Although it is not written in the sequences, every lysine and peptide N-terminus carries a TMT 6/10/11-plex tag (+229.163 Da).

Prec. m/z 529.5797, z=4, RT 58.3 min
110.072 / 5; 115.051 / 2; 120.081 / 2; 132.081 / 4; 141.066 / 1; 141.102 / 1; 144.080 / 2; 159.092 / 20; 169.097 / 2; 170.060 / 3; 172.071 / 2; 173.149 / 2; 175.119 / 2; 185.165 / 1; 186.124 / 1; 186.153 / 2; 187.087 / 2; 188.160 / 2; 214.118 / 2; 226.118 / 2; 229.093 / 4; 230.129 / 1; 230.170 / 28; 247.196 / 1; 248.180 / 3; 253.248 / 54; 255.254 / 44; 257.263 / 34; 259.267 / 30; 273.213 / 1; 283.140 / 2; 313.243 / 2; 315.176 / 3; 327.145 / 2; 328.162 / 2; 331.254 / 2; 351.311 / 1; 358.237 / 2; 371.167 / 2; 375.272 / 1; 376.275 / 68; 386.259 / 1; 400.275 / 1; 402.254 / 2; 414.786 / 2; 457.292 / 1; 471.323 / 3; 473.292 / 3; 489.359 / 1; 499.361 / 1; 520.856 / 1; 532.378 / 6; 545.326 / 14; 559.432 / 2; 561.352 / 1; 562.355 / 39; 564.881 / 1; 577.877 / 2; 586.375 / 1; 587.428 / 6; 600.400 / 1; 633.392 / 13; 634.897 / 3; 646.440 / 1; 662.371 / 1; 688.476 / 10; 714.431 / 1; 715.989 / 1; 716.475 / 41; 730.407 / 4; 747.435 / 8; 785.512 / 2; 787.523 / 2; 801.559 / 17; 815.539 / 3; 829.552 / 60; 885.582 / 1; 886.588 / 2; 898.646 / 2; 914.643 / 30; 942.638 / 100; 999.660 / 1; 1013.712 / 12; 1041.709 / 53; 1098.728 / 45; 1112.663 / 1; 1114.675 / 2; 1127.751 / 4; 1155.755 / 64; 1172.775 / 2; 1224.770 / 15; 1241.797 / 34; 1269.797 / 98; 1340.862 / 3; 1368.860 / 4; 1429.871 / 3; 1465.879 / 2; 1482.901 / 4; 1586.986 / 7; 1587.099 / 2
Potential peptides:
1) KELLVGGNVNAWK	confident, 99%
Modifications: only the fixed ones | Theoretical neutral mass: 2114.2820 Da | Matched intensity: 73% | Bonds covered: 12 of 12 | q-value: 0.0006 | Protein: Phytocyanin domain-containing protein (KIW84_051134, A0A9D4WNC8) | Precursor neutral mass: 2114.290 Da | Cleavage: one end was not made by the enzyme | Order not fixed by the main ion series: none
Peak assignments:
y1 376.275
y2 562.355
y3 633.392
y4 747.435
b1 587.428
b2 716.475
b3 829.552
b4 942.638
b5 1041.709
b6 1098.728
b7 1155.755
b8 1269.797
b9 1368.860
b10 1482.901
y2-17 545.326
y4-17 730.407
b10-17 1465.879
a1 559.432
a2 688.476
a3 801.559
a4 914.643
a5 1013.712
a7 1127.751
a8 1241.797
a9 1340.862
internal GG 115.051
internal GN 172.071
internal NV-28 186.124
internal NV 214.118
internal GGN 229.093
internal NVN 328.162
W immonium 159.092
cleaved tag 230.170

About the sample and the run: Sample origin: Lathyrus oleraceus subsp. oleraceus. Sample details: material: seed protein isolate. Digestion: trypsin. The mass spectrometer was Q Exactive.